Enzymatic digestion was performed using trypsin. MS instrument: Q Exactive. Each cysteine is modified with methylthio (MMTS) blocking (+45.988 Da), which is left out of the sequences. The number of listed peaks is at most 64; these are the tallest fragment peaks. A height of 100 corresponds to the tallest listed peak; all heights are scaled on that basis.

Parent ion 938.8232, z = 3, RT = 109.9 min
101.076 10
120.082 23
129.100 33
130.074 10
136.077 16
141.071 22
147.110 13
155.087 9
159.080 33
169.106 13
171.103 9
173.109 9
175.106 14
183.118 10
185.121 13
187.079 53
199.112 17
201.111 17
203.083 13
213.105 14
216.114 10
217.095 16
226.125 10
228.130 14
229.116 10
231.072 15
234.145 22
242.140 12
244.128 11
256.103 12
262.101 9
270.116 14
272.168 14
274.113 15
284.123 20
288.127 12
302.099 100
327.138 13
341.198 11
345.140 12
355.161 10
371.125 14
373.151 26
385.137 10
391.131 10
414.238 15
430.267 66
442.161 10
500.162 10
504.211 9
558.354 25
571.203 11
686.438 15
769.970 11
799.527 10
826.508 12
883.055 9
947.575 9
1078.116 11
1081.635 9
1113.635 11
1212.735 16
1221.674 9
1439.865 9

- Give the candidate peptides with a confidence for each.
  ADDASEANM[+15.9949]ELLVQVGENLLKKPVSK (firm, 99%)

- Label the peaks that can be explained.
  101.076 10 n/a
120.082 23 n/a
129.100 33 n/a
130.074 10 n/a
136.077 16 n/a
141.071 22 n/a
147.110 13 n/a
155.087 9 n/a
159.080 33 n/a
169.106 13 n/a
171.103 9 n/a
173.109 9 n/a
175.106 14 n/a
183.118 10 n/a
185.121 13 n/a
187.079 53 n/a
199.112 17 n/a
201.111 17 n/a
203.083 13 n/a
213.105 14 n/a
216.114 10 n/a
217.095 16 n/a
226.125 10 n/a
228.130 14 n/a
229.116 10 n/a
231.072 15 n/a
234.145 22 y2
242.140 12 n/a
244.128 11 n/a
256.103 12 n/a
262.101 9 n/a
270.116 14 n/a
272.168 14 n/a
274.113 15 n/a
284.123 20 n/a
288.127 12 n/a
302.099 100 b3
327.138 13 n/a
341.198 11 n/a
345.140 12 n/a
355.161 10 n/a
371.125 14 n/a
373.151 26 n/a
385.137 10 n/a
391.131 10 internal-NM[+15.9949]E
414.238 15 n/a
430.267 66 y4
442.161 10 b5-18
500.162 10 n/a
504.211 9 internal-NM[+15.9949]EL
558.354 25 n/a
571.203 11 b6-18
686.438 15 n/a
769.970 11 y14(2+)
799.527 10 n/a
826.508 12 y15(2+)
883.055 9 y16(2+)
947.575 9 y17(2+)
1078.116 11 y19(2+)
1081.635 9 y20-64(2+)
1113.635 11 y20(2+)
1212.735 16 y11
1221.674 9 y22(2+)
1439.865 9 y13

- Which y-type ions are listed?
  y2, y4, y11, y13, y14, y15, y16, y17, y19, y20 and y22.